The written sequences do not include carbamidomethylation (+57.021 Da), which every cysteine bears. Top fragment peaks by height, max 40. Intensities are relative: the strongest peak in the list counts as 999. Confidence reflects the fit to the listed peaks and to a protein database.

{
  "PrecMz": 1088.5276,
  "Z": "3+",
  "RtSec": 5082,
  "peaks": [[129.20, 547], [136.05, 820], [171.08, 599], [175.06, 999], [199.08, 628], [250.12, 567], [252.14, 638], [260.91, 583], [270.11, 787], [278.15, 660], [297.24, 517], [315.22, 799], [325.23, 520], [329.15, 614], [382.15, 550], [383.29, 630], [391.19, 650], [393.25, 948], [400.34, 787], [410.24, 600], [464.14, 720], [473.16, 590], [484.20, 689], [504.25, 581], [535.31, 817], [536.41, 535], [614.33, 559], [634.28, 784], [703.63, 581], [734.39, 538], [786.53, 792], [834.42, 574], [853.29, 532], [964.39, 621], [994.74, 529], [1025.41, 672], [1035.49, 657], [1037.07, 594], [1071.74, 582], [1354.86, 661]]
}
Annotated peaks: imm(Y) (136.05), y1 (175.06), a2 (250.12), b2 (278.15), y3 (391.19), b3 (393.25), b4 (464.14), y4 (504.25), b5 (535.31), b6 (634.28), y8 (964.39), y9 (1035.49)
Proposed sequence: NYDAAVLAAGHCGFGLGATPTAIANM(ox)QAITDR 90%
Formula: C139H219N41O46S2
Error: +3.4 ppm
Intensity explained: 34%
Bond coverage: 10 of 31
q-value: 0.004
Precursor neutral mass: 3262.561 Da

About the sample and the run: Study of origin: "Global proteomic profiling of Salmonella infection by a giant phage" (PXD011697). Species sampled: Salmonella phage SPN3US. Sample conditions: material: cells; medium: M9CA medium with glucose. Peptides were produced with trypsin as the protease. Acquired on Orbitrap Fusion Lumos. Fragment m/z values are accurate only to about 0.5.